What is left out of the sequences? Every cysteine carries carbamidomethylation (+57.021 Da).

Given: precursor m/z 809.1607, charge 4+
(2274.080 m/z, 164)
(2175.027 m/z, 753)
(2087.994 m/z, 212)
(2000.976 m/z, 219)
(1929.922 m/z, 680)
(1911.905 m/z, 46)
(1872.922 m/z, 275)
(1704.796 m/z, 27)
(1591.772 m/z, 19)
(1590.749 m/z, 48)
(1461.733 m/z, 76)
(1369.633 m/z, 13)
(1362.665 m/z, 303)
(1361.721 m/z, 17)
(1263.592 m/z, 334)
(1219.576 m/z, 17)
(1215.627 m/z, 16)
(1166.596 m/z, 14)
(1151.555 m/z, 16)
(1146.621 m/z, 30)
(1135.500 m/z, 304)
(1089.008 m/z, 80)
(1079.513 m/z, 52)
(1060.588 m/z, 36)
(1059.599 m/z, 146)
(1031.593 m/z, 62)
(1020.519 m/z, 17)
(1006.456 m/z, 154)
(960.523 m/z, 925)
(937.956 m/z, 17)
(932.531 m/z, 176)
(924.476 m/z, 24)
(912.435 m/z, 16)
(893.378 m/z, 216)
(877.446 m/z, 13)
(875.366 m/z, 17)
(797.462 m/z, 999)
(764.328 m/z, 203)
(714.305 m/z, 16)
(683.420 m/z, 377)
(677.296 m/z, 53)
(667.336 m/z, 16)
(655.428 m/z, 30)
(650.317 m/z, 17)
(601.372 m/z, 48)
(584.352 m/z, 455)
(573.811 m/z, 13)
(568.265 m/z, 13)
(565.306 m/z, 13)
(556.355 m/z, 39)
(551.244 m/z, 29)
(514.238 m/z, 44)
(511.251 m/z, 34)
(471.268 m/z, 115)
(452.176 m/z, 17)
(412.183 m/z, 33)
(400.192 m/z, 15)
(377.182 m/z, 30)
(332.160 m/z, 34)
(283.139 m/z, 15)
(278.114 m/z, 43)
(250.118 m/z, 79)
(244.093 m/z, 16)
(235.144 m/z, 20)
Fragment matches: 797.462 -> b8, 960.523 -> b9, 2175.027 -> y21, 1929.922 -> y18, 584.352 -> b6, 683.420 -> b7, 1263.592 -> y11, 1135.500 -> y10, 1362.665 -> y12, 1872.922 -> y17, 2000.976 -> y19, 893.378 -> y8, 2087.994 -> y20, 764.328 -> y7, 932.531 -> a9, 2274.080 -> y22, 1006.456 -> y9, 1059.599 -> b10, 471.268 -> b5, 250.118 -> internal-NY-CO, 1461.733 -> y13, 1031.593 -> a10, 677.296 -> y6, 1079.513 -> y21-NH3++, 1590.749 -> y14, 1911.905 -> y18-H2O, 514.238 -> y5, 278.114 -> internal-NY, 556.355 -> a6, 511.251 -> internal-PANEV, 412.183 -> internal-PANE, 655.428 -> a7, 1146.621 -> b11, 377.182 -> internal-VNY, 1704.796 -> y15, 1361.721 -> b14, 875.366 -> y8-H2O, 1020.519 -> b30+++, 1215.627 -> b12-H2O, 244.093 -> internal-NE, 283.139 -> internal-PAN, 400.192 -> y4, 573.811 -> b11++, 565.306 -> b11-NH3++, 568.265 -> y10++
Top hit: RGASVIVNYVSSAGPANEVVKEIESYNN(-nh3)GAR
How sure: tentative, 45%
Other contenders: RGASVIVNYVSSAGPANEVVKEIESYN(-nh3)NGAR (doubtful, 25%)
The site of the modification is ambiguous.
Precursor neutral mass: 3232.614 Da

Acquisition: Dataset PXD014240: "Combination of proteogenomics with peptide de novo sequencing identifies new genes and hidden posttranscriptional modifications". The sample was taken from Sordaria macrospora. Digested with trypsin.